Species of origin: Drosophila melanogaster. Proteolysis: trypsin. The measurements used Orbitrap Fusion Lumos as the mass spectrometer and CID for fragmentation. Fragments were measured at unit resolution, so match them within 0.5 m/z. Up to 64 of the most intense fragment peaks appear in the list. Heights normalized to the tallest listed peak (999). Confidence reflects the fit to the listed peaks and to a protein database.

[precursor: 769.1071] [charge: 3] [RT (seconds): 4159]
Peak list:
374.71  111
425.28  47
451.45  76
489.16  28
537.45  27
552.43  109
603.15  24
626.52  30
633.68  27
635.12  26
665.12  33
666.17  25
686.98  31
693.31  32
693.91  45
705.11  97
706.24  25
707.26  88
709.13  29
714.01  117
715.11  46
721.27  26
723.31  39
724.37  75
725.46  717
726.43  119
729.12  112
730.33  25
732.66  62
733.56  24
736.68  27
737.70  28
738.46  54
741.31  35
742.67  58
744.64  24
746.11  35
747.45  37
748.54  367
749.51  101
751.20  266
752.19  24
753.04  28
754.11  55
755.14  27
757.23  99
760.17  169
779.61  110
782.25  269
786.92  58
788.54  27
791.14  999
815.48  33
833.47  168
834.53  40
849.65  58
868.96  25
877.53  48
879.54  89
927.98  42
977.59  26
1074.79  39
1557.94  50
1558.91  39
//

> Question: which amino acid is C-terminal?
Lysine, symbol K.

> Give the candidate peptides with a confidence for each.
  [+304.2071]-SFSVPGPPPTGGATPVTK[+304.2071] (confidence 0.99)

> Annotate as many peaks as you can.
451.45 (y1) | 552.43 (y2) | 748.54 (y4) | 374.71 (y4++) | 849.65 (y5) | 425.28 (y5++) | 977.59 (y7) | 714.01 (y12++) | 742.67 (y13++) | 791.14 (y14++) | 626.52 (b3) | 725.46 (b4) | 879.54 (b6) | 729.12 (b13++) | 1557.94 (b14) | 779.61 (b14++) | 877.53 (b16++) | 927.98 (b17++) | 705.11 (y12-H2O++) | 782.25 (y14-H2O++) | 726.43 (b4 iso1) | 749.51 (y4 iso1) | 1558.91 (b14 iso1)

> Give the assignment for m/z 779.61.
Identity of m/z 779.61: b14++ - the first 14 residues (SFSVPGPPPTGGAT), charge 2+.

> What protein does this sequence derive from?
Frazzled (fra, Q94538), residues 1432 to 1449; the same sequence is also encoded elsewhere (other genes: 1).